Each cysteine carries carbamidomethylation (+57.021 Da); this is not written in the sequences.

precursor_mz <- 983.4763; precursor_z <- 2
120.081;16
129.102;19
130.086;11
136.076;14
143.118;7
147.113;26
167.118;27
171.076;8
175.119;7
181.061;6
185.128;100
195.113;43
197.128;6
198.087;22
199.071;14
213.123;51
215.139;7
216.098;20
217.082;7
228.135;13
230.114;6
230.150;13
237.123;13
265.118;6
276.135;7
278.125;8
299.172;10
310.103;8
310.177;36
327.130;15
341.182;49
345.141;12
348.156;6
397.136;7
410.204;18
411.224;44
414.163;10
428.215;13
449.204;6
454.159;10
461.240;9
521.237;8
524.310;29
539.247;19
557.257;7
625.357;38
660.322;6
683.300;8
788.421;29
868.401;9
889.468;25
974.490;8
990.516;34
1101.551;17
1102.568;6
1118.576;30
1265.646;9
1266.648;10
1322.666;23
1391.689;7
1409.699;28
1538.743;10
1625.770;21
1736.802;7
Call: [Acetyl]-AVQSESGFQTTYTLTYK
Probability correct: 80%
Competing matches: anything else, probability 20%
Precursor neutral mass: 1964.938 Da
Peak assignments: 185.128 [a2] | 213.123 [b2] | 341.182 [b3] | 411.224 [y3] | 195.113 [b2-18] | 625.357 [y5] | 310.177 [y2] | 990.516 [y8] | 1118.576 [y9] | 524.310 [y4] | 788.421 [y6] | 1409.699 [y12] | 147.113 [y1] | 889.468 [y7] | 1322.666 [y11] | 198.087 [int(QS-18)] | 1625.770 [y14] | 216.098 [int(QS)] | 539.247 [b5-18] | 129.102 [y1-18] | 410.204 [b4-18] | 1101.551 [y9-17] | 120.081 [immonium F] | 327.130 [int(QSE-18)] | 136.076 [immonium Y] | 199.071 [int(SE-18)] | 237.123 [int(TY-28)] | 228.135 [int(VQ)] | 428.215 [b4] | 345.141 [int(QSE)] | 130.086 [y1-17] | 1538.743 [y13] | 1266.648 [y10 M+1] | 1265.646 [y10] | 683.300 [b7-18] | 217.082 [int(SE)] | 276.135 [int(FQ)] | 557.257 [b5] | 1391.689 [y12-18] | 215.139 [int(TL)] | 1736.802 [y15-17] | 230.114 [int(QT)] | 265.118 [int(TY)] | 197.128 [int(TL-18)]

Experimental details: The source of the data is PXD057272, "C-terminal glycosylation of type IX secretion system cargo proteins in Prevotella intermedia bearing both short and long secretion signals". Species sampled: Prevotella intermedia ATCC 25611 = DSM 20706. Sample details: strain: ATCC 25611; medium: brain-heart infusion and tryptic soy broth with hemin, vitamin K and cysteine; time: 24 h growth. Proteolysis: trypsin. MS instrument: Orbitrap Fusion Lumos.